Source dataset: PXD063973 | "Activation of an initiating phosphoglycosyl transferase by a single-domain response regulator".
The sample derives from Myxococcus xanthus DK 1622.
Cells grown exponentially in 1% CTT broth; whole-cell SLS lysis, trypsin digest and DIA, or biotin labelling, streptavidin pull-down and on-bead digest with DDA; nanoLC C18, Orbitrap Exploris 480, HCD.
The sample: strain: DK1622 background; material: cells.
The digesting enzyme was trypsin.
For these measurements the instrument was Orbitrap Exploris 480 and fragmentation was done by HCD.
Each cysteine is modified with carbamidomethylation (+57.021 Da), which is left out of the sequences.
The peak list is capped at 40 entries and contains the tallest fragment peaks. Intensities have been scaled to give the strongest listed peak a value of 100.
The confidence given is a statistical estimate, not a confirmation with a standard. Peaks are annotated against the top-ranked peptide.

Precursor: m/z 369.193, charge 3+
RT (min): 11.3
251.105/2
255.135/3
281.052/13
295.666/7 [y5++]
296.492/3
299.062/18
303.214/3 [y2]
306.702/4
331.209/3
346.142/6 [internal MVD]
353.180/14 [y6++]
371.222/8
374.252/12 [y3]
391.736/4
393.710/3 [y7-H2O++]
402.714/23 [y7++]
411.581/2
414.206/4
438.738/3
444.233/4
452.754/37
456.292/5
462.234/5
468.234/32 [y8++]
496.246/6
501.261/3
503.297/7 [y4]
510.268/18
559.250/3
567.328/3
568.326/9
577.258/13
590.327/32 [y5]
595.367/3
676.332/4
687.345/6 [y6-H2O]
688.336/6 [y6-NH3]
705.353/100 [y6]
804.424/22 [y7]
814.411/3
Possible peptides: {"GIMVDSEARK": "99%"}
Molecular formula: C45H80N14O16S | Calculated monoisotopic mass: 1104.5597 Da | Bond coverage: 7 of 9 | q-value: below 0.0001 | Protein match: Small ribosomal subunit protein uS8 (rpsH, Q1D761) | Protein positions: 117-126 | Protein's organism: Myxococcus xanthus